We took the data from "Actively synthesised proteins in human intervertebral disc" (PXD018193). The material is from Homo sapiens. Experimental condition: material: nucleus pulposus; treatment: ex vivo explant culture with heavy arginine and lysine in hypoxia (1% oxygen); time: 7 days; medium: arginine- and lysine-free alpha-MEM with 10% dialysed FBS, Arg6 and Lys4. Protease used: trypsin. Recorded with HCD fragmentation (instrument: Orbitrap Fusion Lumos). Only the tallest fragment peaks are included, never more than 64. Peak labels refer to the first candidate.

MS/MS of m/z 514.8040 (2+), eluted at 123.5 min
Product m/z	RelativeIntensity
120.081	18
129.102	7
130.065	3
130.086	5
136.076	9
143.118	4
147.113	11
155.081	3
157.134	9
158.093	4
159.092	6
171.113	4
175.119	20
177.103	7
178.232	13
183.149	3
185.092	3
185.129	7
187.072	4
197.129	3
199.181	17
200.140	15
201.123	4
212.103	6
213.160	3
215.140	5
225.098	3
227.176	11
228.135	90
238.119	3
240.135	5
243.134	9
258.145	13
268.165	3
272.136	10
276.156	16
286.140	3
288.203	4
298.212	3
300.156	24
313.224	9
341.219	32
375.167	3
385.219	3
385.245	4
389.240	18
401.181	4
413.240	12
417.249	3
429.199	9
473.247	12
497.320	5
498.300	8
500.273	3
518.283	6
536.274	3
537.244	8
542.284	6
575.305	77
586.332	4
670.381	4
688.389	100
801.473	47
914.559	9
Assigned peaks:
688.389 y6
228.135 b2
575.305 y5
801.473 y7
341.219 b3
300.156 internal-LGE
389.240 y3
199.181 internal-LI-CO
276.156 y2
200.140 a2
258.145 y2-H2O
413.240 internal-ILGE
227.176 internal-LI
147.113 y1
313.224 a3
243.134 internal-EL
429.199 internal-GELE
914.559 y8
129.102 y1-H2O
518.283 y4
130.086 y1-NH3
215.140 internal-EL-CO
187.072 internal-GE
171.113 internal-LG
670.381 y6-H2O
143.118 internal-LG-CO
500.273 y4-H2O
Candidate: [Carbamyl]-ALILGELEK (confidence 0.85)
Molecular formula: C46H81N11O15
Monoisotopic mass: 1027.5914 Da
Mass error: +2.0 ppm
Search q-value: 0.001
Protein's organism: Homo sapiens
Observed mass: 1027.593 Da
Order taken from the database: none